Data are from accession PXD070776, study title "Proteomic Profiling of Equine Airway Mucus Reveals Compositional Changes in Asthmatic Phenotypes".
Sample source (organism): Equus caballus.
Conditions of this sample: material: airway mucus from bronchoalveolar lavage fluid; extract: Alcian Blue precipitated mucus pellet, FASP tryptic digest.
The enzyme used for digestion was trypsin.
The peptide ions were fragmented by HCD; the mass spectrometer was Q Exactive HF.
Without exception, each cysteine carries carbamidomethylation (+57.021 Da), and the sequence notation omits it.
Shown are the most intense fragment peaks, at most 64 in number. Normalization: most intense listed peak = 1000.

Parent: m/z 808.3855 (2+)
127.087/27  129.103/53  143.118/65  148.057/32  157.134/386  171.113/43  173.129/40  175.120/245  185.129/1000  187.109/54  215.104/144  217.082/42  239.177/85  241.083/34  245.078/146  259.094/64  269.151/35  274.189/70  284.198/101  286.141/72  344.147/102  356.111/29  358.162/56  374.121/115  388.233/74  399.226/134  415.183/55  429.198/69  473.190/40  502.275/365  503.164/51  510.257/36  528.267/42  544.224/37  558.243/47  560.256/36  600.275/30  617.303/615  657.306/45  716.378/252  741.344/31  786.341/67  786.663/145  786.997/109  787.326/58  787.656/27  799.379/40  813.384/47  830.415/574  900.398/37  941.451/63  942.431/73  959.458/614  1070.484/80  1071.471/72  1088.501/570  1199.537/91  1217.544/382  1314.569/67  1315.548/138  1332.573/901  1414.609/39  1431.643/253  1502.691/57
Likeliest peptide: LAVDEEENVDNNVR (almost certain)
PTMs: none
Calculated mass: 1614.7485 Da
Intensity explained: 90%
Bonds covered: 13 of 13
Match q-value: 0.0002
Protein: Transferrin receptor protein 1 (TFRC, Q2V905)
Location: 39-52
Species: Equus caballus
Order taken from the database: none
Matched peaks: 143.118 [internal AV-CO]; 157.134 [a_2+]; 171.113 [internal AV]; 175.120 [y_1+]; 185.129 [b_2+]; 187.109 [internal VD-CO]; 215.104 [internal VD]; 217.082 [internal DE-CO]; 241.083 [internal EE-H2O]; 245.078 [internal DE]; 259.094 [internal EE]; 274.189 [y_2+]; 284.198 [b_3+]; 286.141 [internal AVD]; 344.147 [internal VDE]; 356.111 [internal DEE-H2O]; 374.121 [internal DEE]; 388.233 [y_3+]; 399.226 [b_4+]; 415.183 [internal AVDE]; 473.190 [internal VDEE]; 502.275 [y_4+]; 503.164 [internal DEEE]; 510.257 [b_5-H2O+]; 528.267 [b_5+]; 600.275 [y_5-NH3+]; 617.303 [y_5+]; 657.306 [b_6+]; 716.378 [y_6+]; 799.379 [precursor-H2O++]; 813.384 [y_7-NH3+]; 830.415 [y_7+]; 900.398 [b_8+]; 941.451 [y_8-H2O+]; 942.431 [y_8-NH3+]; 959.458 [y_8+]; 1070.484 [y_9-H2O+]; 1071.471 [y_9-NH3+]; 1088.501 [y_9+]; 1199.537 [y_10-H2O+]; 1217.544 [y_10+]; 1314.569 [y_11-H2O+]; 1315.548 [y_11-NH3+]; 1332.573 [y_11+]; 1414.609 [y_12-NH3+]; 1431.643 [y_12+]; 1502.691 [y_13+]